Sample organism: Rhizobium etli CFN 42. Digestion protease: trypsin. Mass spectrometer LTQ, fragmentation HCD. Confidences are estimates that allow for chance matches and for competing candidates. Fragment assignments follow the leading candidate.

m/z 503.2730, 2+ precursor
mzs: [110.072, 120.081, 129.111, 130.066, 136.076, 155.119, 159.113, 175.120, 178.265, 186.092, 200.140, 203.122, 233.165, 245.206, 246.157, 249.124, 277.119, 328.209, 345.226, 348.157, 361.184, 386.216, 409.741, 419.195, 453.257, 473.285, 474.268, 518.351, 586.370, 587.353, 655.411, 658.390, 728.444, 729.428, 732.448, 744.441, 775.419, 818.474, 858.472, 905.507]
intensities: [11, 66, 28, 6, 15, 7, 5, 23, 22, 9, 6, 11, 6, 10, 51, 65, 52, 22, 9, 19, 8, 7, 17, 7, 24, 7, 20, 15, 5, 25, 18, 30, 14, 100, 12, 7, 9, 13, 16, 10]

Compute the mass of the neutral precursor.
1004.531 Da, which is the difference m/z − 1.00728 multiplied by 2.

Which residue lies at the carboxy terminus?
Residue: arginine (R).

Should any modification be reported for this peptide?
Yes. What should be reported: deamidation on N7.

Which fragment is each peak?
y7: 729.428
Imm-F: 120.081
a2: 249.124
b2: 277.119
y2: 246.157
y6: 658.390
y5: 587.353
y1: 175.120
y4: 474.268
b3: 348.157
y8: 858.472
y3: 361.184
b4: 419.195

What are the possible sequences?
  FEAAILN[Deamidated]AR (prob. 99%)

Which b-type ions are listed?
b2, b3 and b4.

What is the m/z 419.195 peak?
The ion observed at m/z 419.195 is b4. It represents the first 4 residues (FEAA), charge 1+.

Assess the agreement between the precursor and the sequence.
Theoretical m/z 503.2718; mass error +2.3 ppm.

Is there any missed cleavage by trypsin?
Zero.